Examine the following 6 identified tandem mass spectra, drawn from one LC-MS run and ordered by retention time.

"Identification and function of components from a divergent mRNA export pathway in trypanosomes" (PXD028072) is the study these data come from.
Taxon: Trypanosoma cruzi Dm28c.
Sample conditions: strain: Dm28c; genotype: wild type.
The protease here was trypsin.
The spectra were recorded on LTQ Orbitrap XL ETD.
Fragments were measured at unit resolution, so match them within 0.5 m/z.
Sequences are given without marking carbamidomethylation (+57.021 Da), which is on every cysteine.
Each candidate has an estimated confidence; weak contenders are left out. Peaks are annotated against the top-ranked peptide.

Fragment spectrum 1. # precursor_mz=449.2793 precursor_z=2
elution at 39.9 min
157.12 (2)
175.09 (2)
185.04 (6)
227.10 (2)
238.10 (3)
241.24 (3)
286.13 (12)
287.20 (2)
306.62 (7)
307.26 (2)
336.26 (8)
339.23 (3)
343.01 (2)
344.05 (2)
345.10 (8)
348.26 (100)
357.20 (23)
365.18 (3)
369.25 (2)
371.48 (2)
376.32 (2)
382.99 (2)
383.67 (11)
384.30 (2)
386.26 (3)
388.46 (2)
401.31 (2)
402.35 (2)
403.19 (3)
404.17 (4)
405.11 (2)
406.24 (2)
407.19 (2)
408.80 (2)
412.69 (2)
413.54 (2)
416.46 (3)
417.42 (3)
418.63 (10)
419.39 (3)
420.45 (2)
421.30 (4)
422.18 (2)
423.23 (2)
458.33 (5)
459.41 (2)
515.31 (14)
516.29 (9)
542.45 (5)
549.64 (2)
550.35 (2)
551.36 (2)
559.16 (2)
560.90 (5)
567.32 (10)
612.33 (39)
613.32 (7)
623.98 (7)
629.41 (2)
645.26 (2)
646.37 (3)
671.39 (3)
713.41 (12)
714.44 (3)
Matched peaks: y3+ = 345.10, y4+ = 458.33, y5+ = 515.31, y6+ = 612.33, y6++ = 306.62, y7+ = 713.41, y7++ = 357.20, b2+ = 185.04, b3+ = 286.13, y7-H2O++ = 348.26, y8-H2O++ = 383.67, b4-H2O+ = 365.18, y4+ M+1 = 459.41, y6+ M+1 = 613.32, y7+ M+1 = 714.44
Possible peptides:
#1 IATPGIAVR: very strong, 99%
Observed mass: 896.544 Da | Order not fixed by the main ion series: I1-A2, A7-R9

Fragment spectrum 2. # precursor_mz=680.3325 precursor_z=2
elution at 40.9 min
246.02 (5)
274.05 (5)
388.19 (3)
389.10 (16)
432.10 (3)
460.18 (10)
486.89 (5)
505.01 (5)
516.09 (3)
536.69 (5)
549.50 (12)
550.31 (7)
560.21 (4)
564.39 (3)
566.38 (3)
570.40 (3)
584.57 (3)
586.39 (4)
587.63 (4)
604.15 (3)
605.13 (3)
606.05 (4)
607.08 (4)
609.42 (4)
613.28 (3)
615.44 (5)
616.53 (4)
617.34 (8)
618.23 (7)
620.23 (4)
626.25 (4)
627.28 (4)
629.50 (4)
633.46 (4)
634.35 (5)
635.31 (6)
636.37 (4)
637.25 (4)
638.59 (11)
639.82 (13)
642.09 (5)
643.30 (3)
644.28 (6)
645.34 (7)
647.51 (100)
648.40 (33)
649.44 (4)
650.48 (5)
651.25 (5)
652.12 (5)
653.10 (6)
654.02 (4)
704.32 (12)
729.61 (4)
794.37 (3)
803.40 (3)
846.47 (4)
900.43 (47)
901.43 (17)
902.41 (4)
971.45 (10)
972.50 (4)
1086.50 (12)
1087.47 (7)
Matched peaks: y4+ = 388.19, y6+ = 560.21, y7+ = 617.34, y8+ = 704.32, y9+ = 803.40, y10+ = 900.43, y11+ = 971.45, y12+ = 1086.50, b2+ = 274.05, b3+ = 389.10, b4+ = 460.18, a2+ = 246.02, a4+ = 432.10, y10+ M+1 = 901.43, y12+ M+1 = 1087.47
Possible peptides:
#1 CLDAPVSGGDIGAK: very strong, 99%
Observed mass: 1358.650 Da | Order not fixed by the main ion series: C1-L2, G9-D10, I11-K14

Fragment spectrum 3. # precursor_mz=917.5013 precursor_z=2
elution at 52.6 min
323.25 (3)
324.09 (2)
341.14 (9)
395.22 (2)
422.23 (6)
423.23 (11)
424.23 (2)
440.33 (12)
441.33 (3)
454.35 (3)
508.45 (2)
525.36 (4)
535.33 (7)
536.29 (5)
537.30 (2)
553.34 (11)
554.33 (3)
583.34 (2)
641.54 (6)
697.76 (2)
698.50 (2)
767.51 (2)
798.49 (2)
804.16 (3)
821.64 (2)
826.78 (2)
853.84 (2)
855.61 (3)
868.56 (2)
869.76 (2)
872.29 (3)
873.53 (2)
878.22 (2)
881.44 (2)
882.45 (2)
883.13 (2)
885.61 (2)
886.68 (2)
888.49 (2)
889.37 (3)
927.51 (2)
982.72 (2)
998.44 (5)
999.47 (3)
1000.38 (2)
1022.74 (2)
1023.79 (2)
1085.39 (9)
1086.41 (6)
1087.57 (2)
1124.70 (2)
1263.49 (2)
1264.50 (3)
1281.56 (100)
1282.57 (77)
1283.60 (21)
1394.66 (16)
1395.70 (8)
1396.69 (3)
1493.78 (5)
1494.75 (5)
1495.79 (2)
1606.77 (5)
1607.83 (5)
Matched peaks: y5+ = 583.34, y8+ = 927.51, y9+ = 998.44, y10+ = 1085.39, y12+ = 1281.56, y13+ = 1394.66, y13++ = 697.76, y14+ = 1493.78, y15+ = 1606.77, b3+ = 341.14, b4+ = 440.33, b5+ = 553.34, y12-NH3+ = 1264.50, b3-H2O+ = 323.25, b4-H2O+ = 422.23, b4-NH3+ = 423.23, b5-H2O+ = 535.33, a5+ = 525.36, b4-NH3+ M+1 = 424.23, b4+ M+1 = 441.33, b5+ M+1 = 554.33, y9+ M+1 = 999.47, y10+ M+1 = 1086.41, y12+ M+1 = 1282.57, y13+ M+1 = 1395.70, y14+ M+1 = 1494.75, y15+ M+1 = 1607.83
Possible peptides:
#1 QVIVIPVSAENTTYATK: very strong, 99%
Observed mass: 1832.988 Da | Order not fixed by the main ion series: Q1-V2, P6-V7, E10-T12, T13-K17

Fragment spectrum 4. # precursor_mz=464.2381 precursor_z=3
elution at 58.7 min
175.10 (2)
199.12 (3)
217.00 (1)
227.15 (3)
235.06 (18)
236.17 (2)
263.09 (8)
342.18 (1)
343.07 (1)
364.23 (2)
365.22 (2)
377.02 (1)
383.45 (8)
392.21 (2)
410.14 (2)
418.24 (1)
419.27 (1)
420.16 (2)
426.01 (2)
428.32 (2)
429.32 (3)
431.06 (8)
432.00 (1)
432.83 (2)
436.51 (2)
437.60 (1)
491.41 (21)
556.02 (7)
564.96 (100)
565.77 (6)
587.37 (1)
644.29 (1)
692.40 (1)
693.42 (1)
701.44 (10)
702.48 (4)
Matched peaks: y7++ = 383.45, y9++ = 491.41, y10++ = 564.96, b2+ = 263.09, y10-H2O++ = 556.02, b3-H2O+ = 392.21, a2+ = 235.06
Possible peptides:
#1 DFFTDPAHSLLK: strong, 90%
Observed mass: 1389.692 Da | Order not fixed by the main ion series: D1-F2, T4-D5, P6-K12

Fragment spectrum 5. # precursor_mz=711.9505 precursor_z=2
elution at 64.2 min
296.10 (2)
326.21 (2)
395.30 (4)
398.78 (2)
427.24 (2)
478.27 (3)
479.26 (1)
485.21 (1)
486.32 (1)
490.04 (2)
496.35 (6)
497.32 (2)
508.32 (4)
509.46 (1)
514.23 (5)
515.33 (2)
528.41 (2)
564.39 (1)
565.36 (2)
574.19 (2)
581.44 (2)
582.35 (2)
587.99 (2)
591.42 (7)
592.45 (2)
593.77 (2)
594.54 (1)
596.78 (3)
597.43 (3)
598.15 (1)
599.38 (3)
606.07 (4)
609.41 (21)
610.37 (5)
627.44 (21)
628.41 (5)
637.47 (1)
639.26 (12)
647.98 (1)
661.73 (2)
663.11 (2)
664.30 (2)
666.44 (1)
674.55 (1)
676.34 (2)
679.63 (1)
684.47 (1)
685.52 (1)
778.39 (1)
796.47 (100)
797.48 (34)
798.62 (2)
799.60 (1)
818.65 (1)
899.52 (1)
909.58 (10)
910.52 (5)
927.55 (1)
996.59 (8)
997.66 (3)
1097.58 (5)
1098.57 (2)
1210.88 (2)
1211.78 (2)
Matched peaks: y8+ = 796.47, y8++ = 398.78, y9+ = 909.58, y10+ = 996.59, y11+ = 1097.58, y12++ = 606.07, b4+ = 427.24, b5+ = 514.23, b6+ = 627.44, b5-H2O+ = 496.35, b6-H2O+ = 609.41, a6+ = 599.38, b5-H2O+ M+1 = 497.32, b5+ M+1 = 515.33, b6+ M+1 = 628.41, y8+ M+1 = 797.48, y9+ M+1 = 910.52, y10+ M+1 = 997.66, y11+ M+1 = 1098.57
Possible peptides:
#1 LVLTSLPPISAALK: strong, 90%
Observed mass: 1421.886 Da | Order not fixed by the main ion series: L1-V2, P7-K14

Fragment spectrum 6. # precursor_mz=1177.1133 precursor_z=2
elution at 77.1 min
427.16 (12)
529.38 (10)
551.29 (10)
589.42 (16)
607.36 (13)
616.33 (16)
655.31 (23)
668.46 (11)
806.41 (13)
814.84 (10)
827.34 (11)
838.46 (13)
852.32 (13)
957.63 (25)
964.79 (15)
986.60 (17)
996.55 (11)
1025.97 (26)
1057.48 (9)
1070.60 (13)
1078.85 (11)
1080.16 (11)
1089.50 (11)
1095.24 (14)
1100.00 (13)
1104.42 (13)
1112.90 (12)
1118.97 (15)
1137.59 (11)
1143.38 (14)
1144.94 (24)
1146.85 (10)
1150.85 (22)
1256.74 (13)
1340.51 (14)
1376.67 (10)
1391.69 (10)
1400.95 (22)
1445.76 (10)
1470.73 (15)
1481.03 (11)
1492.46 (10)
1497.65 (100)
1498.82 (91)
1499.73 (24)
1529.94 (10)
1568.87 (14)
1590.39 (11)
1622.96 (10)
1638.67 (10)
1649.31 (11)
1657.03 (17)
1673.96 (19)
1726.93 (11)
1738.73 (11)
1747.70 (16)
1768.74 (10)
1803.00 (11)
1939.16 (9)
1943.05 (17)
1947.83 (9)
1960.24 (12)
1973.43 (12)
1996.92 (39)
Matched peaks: y9+ = 957.63, y10+ = 1070.60, y12+ = 1256.74, y14+ = 1400.95, y15+ = 1497.65, y16+ = 1568.87, y18+ = 1803.00, b4+ = 551.29, b15+ = 1638.67, b7-H2O+ = 838.46, y15+ M+1 = 1498.82
Possible peptides:
#1 NYLCFSAPGSSVINQLATAVLK: strong, 90%
Observed mass: 2352.212 Da | Order not fixed by the main ion series: N1-C4, F5-S6, G9-S10, S11-V12, N14-Q15, L16-K22